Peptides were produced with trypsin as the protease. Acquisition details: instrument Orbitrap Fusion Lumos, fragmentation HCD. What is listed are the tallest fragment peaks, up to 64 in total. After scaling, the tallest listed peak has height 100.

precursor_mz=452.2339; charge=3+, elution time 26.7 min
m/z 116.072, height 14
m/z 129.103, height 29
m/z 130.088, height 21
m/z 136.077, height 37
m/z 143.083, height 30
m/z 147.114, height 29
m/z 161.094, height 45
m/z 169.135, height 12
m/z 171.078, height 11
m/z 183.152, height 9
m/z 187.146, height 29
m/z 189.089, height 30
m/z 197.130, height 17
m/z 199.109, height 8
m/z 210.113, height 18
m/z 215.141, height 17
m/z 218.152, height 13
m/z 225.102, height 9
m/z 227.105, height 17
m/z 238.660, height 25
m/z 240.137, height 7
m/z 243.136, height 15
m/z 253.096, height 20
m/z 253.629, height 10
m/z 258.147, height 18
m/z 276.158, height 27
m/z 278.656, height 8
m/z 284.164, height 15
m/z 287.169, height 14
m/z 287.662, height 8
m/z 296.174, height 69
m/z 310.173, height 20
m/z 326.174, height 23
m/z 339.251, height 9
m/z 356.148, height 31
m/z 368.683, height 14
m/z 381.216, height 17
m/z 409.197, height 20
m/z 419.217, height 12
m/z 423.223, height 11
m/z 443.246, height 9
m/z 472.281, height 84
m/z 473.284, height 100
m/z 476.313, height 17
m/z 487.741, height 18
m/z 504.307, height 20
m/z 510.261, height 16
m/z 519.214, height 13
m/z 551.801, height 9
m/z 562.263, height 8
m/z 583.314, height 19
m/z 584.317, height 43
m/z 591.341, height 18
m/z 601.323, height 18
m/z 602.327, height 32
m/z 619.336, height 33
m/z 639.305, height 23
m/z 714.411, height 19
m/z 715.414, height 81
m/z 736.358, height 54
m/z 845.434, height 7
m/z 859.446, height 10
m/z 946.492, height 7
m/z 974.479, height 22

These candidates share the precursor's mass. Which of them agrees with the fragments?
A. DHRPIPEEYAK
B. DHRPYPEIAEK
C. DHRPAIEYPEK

A, which is DHRPIPEEYAK. b and y ions matched in the spectrum: 18 for A, 7 for B and 7 for C.

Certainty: 0.99
Ions assigned: 147.11 = y1 +K | 218.15 = y2 +A | 381.22 = y3 +Y | 510.26 = y4 +E | 639.31 = y5 +E | 736.36 = y6 +P | 368.68 = y6++ | 946.49 = y8 +PI | 551.80 = y9++ +R | 253.10 = b2 +DH | 409.20 = b3 +R | 253.63 = b4++ +P | 619.34 = b5 +I | 310.17 = b5++ | 845.43 = b7 +PE | 423.22 = b7++ | 974.48 = b8 +E | 487.74 = b8++ | 129.10 = y1-H2O | 130.09 = y1-NH3 | 601.32 = b5-H2O | 225.10 = a2 | 591.34 = a5 | 356.15 = internal PEE | 504.31 = internal HRPI | 519.21 = internal PEEY | 136.08 = immonium Y